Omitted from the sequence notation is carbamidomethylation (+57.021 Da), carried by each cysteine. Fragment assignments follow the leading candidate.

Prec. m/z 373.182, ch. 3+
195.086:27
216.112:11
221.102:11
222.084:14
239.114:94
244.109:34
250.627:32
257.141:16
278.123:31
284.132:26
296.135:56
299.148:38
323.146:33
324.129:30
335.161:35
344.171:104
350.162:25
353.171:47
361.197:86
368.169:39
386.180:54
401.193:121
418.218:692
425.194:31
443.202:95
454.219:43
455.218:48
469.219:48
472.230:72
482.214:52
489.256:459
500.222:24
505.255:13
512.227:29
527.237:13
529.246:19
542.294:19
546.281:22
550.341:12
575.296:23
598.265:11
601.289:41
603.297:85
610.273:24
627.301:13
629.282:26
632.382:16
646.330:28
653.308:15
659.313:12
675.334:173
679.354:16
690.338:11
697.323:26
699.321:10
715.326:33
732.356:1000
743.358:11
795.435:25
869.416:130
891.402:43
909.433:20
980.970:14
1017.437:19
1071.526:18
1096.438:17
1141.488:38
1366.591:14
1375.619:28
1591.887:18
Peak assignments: {"361.197": "y2 +WR", "418.218": "y3 +G", "489.256": "y4 +A", "675.334": "y5 +W", "732.356": "y6 +G", "869.416": "y7 +H", "386.180": "b3 +FTH", "443.202": "b4 +G", "629.282": "b5 +W", "344.171": "y2-NH3", "401.193": "y3-NH3", "472.230": "y4-NH3", "715.326": "y6-NH3", "368.169": "b3-H2O", "425.194": "b4-H2O", "601.289": "a5", "195.086": "int(HG)", "216.112": "int(GW-CO)", "221.102": "int(TH-H2O)", "239.114": "int(TH)", "244.109": "int(GW)", "278.123": "int(THG-H2O)", "296.135": "int(THG)", "482.214": "int(THGW)"}
Top hit: FTHGWAGWR
How sure: near certain
Modified residues: none | Chemical formula: C54H68N16O11 | Calculated monoisotopic mass: 1116.5253 Da | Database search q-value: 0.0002 | Organism: Mus musculus | Residues the ladder does not order: F1-T2, W8-R9

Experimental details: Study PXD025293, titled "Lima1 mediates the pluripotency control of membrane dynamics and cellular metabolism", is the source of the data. The origin of the sample is Mus musculus. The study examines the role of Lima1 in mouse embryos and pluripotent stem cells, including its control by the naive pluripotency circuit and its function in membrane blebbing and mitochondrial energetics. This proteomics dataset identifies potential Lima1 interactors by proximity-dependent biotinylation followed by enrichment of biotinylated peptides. Conditions of this sample: treatment: proximity-dependent biotinylation of Lima1 interactors; extract: anti-biotin antibody enrichment of biotinylated peptides. Cleaved with trypsin. Spectrometer: timsTOF Pro. Peaks come from MaxQuant's processed lists, in which most multiply charged fragments are given as 1+.